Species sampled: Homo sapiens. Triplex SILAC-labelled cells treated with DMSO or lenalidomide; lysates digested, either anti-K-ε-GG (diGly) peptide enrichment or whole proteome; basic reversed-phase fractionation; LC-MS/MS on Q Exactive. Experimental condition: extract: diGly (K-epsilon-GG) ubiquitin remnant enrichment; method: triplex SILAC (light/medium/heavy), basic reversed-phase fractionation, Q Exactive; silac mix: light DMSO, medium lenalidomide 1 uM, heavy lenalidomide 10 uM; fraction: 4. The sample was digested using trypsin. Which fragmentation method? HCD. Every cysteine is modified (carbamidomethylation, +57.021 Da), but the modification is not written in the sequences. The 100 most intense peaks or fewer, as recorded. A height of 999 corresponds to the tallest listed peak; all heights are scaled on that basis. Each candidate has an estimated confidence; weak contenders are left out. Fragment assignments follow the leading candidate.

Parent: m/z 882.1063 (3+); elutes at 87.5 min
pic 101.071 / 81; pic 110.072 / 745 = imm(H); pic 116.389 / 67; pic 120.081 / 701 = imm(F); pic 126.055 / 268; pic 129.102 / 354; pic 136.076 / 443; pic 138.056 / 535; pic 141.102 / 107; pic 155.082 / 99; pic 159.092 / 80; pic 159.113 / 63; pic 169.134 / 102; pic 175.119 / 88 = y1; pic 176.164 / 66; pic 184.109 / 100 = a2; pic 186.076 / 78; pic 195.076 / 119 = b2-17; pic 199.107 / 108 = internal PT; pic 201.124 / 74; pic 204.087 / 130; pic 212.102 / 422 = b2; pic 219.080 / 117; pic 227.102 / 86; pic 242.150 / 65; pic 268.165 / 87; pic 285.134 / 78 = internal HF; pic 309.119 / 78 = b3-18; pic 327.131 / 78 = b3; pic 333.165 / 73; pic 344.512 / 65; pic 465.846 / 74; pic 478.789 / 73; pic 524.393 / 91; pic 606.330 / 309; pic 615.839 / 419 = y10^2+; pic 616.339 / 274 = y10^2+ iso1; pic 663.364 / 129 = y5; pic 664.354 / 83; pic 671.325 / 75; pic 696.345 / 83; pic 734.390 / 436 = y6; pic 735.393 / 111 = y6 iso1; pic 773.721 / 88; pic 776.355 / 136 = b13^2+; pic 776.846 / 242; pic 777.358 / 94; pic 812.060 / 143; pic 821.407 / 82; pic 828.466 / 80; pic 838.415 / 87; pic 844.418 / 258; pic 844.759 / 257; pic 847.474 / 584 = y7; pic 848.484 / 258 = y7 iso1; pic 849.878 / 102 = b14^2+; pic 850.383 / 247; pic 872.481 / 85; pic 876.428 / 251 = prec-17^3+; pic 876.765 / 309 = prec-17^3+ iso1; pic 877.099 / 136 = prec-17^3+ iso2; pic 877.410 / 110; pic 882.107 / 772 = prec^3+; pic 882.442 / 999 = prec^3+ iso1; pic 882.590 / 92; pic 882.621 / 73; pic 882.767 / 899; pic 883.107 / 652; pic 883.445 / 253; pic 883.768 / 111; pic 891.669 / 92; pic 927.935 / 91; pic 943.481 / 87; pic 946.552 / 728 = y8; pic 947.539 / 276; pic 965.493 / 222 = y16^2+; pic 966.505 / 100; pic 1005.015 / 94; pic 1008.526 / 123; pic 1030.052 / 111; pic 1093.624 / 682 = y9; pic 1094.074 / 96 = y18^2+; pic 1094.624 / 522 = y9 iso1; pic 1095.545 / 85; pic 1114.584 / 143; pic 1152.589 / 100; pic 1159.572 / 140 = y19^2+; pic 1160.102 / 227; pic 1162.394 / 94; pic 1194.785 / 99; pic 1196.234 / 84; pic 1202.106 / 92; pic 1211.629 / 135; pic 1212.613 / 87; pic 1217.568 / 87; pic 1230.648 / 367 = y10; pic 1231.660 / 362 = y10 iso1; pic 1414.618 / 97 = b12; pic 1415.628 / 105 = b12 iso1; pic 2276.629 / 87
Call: NPDMEKDCPTIIHFVLANINFR
Probability: 99%
Could also be: none
Molecular formula: C117H182N32O34S2 | Mass error: +1.2 ppm | Share of listed intensity explained: 52% | Protein match: Cytosolic phospholipase A2 (PLA2G4A, P47712) | Location: 627-648 | Precursor neutral mass: 2643.297 Da